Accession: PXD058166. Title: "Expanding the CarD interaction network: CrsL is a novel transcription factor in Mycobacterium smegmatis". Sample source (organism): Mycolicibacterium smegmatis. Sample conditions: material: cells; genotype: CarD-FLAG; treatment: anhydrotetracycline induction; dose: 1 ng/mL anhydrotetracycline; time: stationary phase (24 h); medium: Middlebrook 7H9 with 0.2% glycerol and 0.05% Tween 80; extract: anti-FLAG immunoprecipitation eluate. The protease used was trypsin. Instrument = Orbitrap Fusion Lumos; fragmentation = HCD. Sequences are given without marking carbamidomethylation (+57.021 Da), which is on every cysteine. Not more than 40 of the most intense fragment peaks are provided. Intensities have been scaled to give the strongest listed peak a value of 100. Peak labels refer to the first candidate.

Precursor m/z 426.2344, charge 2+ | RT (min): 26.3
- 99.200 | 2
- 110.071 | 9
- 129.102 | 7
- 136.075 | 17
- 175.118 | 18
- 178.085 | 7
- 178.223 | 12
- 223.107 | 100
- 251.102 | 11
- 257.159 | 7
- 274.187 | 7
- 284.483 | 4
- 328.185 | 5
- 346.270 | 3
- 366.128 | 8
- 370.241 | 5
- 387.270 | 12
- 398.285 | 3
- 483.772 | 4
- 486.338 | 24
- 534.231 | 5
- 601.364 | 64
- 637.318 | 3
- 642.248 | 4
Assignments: 136.075 is imm Y, 175.118 is y1, 223.107 is a2, 251.102 is b2, 257.159 is y2-17, 274.187 is y2, 328.185 is int DVI, 366.128 is b3, 370.241 is y3-17, 387.270 is y3, 486.338 is y4, 601.364 is y5
Candidate: SYDVIVR
Chance of being right: 0.99
Modified residues: none; Precursor mass error: -0.7 ppm; Intensity explained: 81%; Cleavages seen: 5 of 6; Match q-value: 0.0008; Organism: Mycolicibacterium smegmatis; Measured neutral mass: 850.454 Da; Order not fixed by the main ion series: S1-Y2